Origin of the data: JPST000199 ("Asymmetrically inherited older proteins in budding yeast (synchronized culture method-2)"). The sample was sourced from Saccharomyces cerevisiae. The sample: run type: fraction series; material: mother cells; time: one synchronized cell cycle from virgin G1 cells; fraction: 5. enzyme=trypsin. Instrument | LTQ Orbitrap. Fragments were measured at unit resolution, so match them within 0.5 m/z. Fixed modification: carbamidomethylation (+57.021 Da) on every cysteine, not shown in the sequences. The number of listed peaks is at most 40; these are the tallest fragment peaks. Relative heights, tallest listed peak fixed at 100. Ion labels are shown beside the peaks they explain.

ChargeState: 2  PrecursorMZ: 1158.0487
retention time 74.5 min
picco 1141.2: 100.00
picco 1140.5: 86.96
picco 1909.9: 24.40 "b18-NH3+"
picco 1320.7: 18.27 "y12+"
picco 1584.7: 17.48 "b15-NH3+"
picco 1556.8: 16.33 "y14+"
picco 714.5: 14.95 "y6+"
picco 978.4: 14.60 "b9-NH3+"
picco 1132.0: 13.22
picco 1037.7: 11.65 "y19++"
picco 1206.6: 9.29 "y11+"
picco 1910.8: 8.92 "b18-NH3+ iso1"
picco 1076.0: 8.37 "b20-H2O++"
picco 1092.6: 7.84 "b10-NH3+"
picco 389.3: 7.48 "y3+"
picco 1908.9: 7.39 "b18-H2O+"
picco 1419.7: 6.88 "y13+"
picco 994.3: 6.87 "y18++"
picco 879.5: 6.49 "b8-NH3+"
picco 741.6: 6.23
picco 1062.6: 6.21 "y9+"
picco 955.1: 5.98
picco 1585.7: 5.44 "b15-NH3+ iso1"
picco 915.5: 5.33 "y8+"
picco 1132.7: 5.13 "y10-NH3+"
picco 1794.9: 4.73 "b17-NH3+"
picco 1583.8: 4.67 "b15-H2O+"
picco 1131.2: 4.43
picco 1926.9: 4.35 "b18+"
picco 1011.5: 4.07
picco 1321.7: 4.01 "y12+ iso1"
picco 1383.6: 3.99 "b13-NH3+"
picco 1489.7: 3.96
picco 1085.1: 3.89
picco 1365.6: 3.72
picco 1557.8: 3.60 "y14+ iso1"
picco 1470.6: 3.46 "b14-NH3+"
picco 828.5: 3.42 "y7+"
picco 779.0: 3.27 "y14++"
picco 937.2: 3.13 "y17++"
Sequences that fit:
#1 QISNSNDHVNGSFSNPLDIEK 0.99
Chemical formula: C97H151N29O37
Share of listed intensity explained: 52%
Bond coverage: 12 of 20
Source protein: Phosphoribosylaminoimidazole carboxylase (ADE2, P21264)
Location: 41-61
Organism: Saccharomyces cerevisiae
Precursor neutral mass: 2314.083 Da